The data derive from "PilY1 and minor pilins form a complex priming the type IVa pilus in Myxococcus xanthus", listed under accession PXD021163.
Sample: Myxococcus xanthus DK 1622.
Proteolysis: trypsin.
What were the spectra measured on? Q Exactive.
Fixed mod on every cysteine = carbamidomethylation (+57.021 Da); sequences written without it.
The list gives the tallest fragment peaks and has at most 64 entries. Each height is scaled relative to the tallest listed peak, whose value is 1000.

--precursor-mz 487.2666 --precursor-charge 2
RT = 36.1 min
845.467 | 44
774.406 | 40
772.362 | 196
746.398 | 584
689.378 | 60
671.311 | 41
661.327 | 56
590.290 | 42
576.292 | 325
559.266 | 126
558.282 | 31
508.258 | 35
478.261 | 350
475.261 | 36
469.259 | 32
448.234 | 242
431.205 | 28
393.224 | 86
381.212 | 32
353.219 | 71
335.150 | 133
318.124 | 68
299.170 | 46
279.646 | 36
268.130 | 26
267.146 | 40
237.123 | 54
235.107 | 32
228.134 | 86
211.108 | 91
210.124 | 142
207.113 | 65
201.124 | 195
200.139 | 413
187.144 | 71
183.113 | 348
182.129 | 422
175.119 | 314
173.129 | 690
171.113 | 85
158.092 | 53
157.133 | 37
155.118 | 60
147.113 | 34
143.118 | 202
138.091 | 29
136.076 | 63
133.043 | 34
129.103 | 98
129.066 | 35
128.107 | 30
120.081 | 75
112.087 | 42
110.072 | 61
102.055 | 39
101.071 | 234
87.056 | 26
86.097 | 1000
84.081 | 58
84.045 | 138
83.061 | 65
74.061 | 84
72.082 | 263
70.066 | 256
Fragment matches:
ion	m/z
y1	175.119
y2	335.150
y3	448.234
y4	576.292
y5	689.378
y6	746.398
y7	845.467
b2	228.134
y1-NH3	158.092
y2-NH3	318.124
y3-NH3	431.205
y4-H2O	558.282
y4-NH3	559.266
b2-H2O	210.124
b2-NH3	211.108
b3-H2O	267.146
b3-NH3	268.130
b4-NH3	381.212
a1	101.071
a2	200.139
p-H2O 2+	478.261
int GL-CO	143.118
int GL	171.113
int GLQ	299.170
immonium V	72.082
immonium Q-NH3	84.045
immonium L/I	86.097
immonium R-NH3	112.087
immonium C(cam)	133.043
Peptide call: QVGLQLCR
Confidence: confident
Modifications: only the fixed ones
Calculated mass: 972.5175 Da
From protein: Isochorismatase family protein (MXAN_2947, Q1D866)
Position in protein: 143-150
Species: Myxococcus xanthus
Stretches of unproven order: none